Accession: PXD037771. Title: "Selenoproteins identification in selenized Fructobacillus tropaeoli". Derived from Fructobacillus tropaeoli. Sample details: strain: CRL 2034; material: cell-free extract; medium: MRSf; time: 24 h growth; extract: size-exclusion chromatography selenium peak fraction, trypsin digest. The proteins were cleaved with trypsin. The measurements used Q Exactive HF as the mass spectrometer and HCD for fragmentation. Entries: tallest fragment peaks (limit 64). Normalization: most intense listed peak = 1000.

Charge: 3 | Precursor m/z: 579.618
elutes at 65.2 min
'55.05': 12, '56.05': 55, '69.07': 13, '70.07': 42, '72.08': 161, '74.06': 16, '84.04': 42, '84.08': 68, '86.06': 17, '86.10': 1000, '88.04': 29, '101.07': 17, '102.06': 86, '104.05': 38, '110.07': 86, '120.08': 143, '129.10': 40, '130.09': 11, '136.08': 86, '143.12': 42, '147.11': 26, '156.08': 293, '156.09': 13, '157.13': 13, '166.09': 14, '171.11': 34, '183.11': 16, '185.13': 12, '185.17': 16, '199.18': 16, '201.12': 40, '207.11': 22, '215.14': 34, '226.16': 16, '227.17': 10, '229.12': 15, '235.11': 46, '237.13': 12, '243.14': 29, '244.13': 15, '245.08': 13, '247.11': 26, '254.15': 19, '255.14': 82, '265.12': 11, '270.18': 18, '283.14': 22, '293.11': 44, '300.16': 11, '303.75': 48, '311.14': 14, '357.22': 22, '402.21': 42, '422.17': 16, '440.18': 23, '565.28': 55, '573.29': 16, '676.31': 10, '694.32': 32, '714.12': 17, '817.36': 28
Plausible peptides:
1. KDLSEEDLLEYFVH	0.99
Chemical formula: C79H117N17O27
Monoisotopic mass: 1735.8305 Da
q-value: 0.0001
Order not fixed by the main ion series: K1-D2, S4-E5, E6-D7
Fragment annotation: 156.08 y1, 255.14 y2, 402.21 y3, 565.28 y4, 283.14 y4++, 694.32 y5, 244.13 b2, 357.22 b3, 573.29 b5, 817.36 b7, 237.13 y2-H2O, 676.31 y5-H2O, 183.11 LS-H2O internal, 199.18 LL-CO internal, 201.12 LS internal, 215.14 LE-CO internal, 227.17 LL internal, 229.12 DL internal, 243.14 LE internal, 245.08 ED internal, 265.12 EY-CO internal, 293.11 EY internal, 311.14 YF internal, 422.17 EYF-H2O internal, 440.18 EYF internal, 72.08 immonium V, 84.04 immonium E-H2O, 84.08 immonium K-NH3, 86.10 immonium L/I, 88.04 immonium D, 102.06 immonium E, 110.07 immonium H, 120.08 immonium F, 136.08 immonium Y